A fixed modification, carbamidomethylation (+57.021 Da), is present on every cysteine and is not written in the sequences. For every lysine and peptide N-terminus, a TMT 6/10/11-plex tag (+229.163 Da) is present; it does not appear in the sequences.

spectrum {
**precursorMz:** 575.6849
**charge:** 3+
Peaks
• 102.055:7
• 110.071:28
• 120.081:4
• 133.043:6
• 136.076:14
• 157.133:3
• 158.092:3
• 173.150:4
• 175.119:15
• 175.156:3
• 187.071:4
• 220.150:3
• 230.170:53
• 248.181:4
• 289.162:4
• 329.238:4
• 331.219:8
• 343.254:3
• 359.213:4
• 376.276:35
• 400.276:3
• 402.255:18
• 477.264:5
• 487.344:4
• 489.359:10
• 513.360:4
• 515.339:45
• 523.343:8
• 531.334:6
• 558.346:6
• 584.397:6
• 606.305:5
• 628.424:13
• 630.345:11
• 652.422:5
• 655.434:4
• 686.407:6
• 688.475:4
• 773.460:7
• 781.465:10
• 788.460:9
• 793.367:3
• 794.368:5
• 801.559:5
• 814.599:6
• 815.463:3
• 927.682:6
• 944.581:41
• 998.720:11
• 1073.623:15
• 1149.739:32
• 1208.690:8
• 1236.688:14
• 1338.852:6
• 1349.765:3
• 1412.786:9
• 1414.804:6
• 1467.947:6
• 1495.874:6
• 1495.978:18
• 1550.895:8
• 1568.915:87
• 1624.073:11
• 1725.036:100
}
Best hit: EKLDEYIK [confident, 99%]
Theoretical neutral mass: 1724.0329 Da; Precursor error: -0.0 ppm; Matched intensity: 42%; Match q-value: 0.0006; Order not fixed by the main ion series: K2-D4
Peak annotations: 376.276 -> y1, 489.359 -> y2, 652.422 -> y3, 781.465 -> y4, 359.213 -> b1, 944.581 -> b4, 1073.623 -> b5, 1236.688 -> b6, 1349.765 -> b7, 331.219 -> a1, 688.475 -> a2, 801.559 -> a3, 1208.690 -> a6, 1725.036 -> prec, 102.055 -> imm. E, 136.076 -> imm. Y, 230.170 -> cleaved tag

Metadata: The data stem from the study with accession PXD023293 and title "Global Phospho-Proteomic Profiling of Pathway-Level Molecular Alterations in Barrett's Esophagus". The analysed material came from Homo sapiens. Experimental condition: material: esophageal biopsy; multiplexed: Barrett's esophagus, paired adjacent normal and non-Barrett's control biopsies. The enzyme used for digestion was trypsin. MS/MS acquired on Q Exactive HF-X. Fragment peaks have been charge-reduced to 1+ wherever their charge could be determined.